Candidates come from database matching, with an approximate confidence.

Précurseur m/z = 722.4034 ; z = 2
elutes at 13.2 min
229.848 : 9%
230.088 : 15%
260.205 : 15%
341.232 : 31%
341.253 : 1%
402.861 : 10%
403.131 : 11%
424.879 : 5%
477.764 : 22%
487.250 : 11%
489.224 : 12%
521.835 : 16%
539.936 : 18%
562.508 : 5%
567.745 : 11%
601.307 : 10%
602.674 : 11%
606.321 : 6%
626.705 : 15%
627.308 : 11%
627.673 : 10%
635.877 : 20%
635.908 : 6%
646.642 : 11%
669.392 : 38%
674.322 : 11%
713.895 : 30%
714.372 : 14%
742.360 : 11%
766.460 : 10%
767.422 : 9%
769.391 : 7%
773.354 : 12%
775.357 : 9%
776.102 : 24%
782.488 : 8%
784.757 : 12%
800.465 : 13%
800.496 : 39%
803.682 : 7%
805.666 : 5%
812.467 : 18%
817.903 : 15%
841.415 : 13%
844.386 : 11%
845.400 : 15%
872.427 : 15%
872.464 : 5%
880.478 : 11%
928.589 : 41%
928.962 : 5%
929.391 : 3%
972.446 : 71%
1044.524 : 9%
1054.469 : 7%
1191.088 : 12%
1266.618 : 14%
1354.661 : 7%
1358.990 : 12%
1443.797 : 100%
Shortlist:
  [+42.0106]-MDNIKEAQVILK (prob. 0.99)
Modified residues: acetylation on the N-terminus | Formula: C63H110N16O20S | Monoisotopic mass: 1442.7803 Da | Precursor mass error: +8.3 ppm | Share of listed intensity explained: 37% | Backbone bonds with an ion: 7 of 11 | Protein: Receptor for activated c kinase, putative (RACK, A0A0Y9VKA3) | Protein positions: 1-12 | Species: Plasmodium berghei
Fragment assignments: b3 at 403.131; y11++ at 635.877; prec-NH3++ at 713.895; b6 at 773.354; y7-H2O at 782.488; y7 at 800.496; b7 at 844.386; y8 at 928.589; b8 at 972.446; prec at 1443.797

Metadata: The material is from Plasmodium berghei. The study asks which proteins interact with the transcriptional repressor PbAP2-TR and the putative chromatin remodeler PbMORC in asexual blood-stage Plasmodium berghei. GFP-tagged PbAP2-TR and PbMORC parasites, with pbap2-g disrupted, were collected from infected mouse blood at 12 h post infection (trophozoite stage) and subjected to RIME with an anti-GFP antibody. Wild-type parasites served as the control. Digest: trypsin.